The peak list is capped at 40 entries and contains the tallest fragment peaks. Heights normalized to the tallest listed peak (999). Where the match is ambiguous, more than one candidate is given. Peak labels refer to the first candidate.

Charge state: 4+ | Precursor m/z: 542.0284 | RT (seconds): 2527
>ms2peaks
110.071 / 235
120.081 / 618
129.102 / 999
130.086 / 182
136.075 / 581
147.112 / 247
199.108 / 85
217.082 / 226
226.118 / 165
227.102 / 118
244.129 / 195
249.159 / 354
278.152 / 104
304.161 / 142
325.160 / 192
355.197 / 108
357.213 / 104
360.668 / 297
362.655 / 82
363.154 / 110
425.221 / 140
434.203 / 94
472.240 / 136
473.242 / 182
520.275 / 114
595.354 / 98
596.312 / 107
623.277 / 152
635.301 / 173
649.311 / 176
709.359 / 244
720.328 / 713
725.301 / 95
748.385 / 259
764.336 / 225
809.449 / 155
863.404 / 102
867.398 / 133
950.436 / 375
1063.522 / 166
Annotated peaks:
147.112: y1 +K
278.152: y2 +M
425.221: y3 +F
649.311: y5 +SH
325.160: y5(2+)
764.336: y6 +N[Deamidated]
863.404: y7 +V
950.436: y8 +S
1063.522: y9 +L
596.312: y10(2+) +K
709.359: y12(2+) +PE
473.242: y12(3+)
520.275: b4
748.385: b6 +ID
129.102: y1-H2O
130.086: y1-NH3
249.159: a2
199.108: internal PE-CO
227.102: internal PE
244.129: internal DK
355.197: internal PEK
357.213: internal DKI
472.240: internal DKID
110.071: immonium H
120.081: immonium F
136.075: immonium Y
Leading candidate: LYDKIDPEKLSVN[Deamidated]SHFMK [very high]
Error: -1.4 ppm
Neutral mass: 2164.084 Da
Order not shown by the fragments: L1-K4, I5-D6, P7-E8, S14-H15

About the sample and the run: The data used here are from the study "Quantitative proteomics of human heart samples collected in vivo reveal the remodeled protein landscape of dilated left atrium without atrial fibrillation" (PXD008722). This sample is of Homo sapiens origin. Sample details: material: right atrium biopsy; clinical group: mitral valve regurgitation; fraction: 2. Peptides were produced with trypsin as the protease. Which instrument and fragmentation? Q Exactive and HCD.